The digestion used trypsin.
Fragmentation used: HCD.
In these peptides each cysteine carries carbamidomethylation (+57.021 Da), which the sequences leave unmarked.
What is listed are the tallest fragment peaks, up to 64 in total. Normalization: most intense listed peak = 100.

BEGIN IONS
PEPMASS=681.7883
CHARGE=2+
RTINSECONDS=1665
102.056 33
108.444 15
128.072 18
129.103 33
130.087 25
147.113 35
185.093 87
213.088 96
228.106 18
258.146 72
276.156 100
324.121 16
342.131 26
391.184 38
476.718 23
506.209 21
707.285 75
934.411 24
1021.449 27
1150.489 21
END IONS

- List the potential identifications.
  #1 DPESNINSDN[Deamidated]EK | 99%

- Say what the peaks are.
  147.11,y1+
276.16,y2+
391.18,y3+
506.21,y4+
707.29,y6+
934.41,y8+
1021.45,y9+
1150.49,y10+
213.09,b2+
342.13,b3+
129.10,y1-H2O+
130.09,y1-NH3+
258.15,y2-H2O+
324.12,b3-H2O+
185.09,a2+
102.06,E immonium

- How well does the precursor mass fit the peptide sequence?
  Compared with the calculated m/z (681.7864), the error amounts to +2.8 ppm.